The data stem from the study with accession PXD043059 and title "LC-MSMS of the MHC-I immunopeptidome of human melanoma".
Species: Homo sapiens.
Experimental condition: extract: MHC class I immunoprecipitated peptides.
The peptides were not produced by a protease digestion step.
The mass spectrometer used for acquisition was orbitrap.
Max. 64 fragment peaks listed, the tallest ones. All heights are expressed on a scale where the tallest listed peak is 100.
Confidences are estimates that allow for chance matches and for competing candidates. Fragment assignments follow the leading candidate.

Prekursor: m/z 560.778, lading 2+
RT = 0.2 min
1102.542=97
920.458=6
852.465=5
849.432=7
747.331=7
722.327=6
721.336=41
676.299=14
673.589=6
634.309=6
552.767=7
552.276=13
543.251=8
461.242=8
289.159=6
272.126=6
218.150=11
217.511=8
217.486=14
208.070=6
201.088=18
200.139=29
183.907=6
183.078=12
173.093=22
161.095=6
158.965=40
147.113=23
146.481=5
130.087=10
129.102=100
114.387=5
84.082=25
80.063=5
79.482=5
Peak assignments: 84.082 (imm. K-NH3); 129.102 (y1-H2O); 130.087 (y1-NH3); 147.113 (y1); 173.093 (a2); 183.078 (b2-H2O); 200.139 (y2-H2O); 201.088 (b2); 218.150 (y2); 272.126 (b3); 634.309 (y6); 721.336 (y7); 849.432 (y8); 920.458 (y9)
What it could be: {"EAAKSDETAAK": "secure"}
Modified residues: none
Formula: C45H77N13O20
Source protein: Heat shock protein beta-1 (HSPB1, P04792)
Neutral mass: 1119.541 Da
Order not shown by the fragments: E1-A2, D6-A9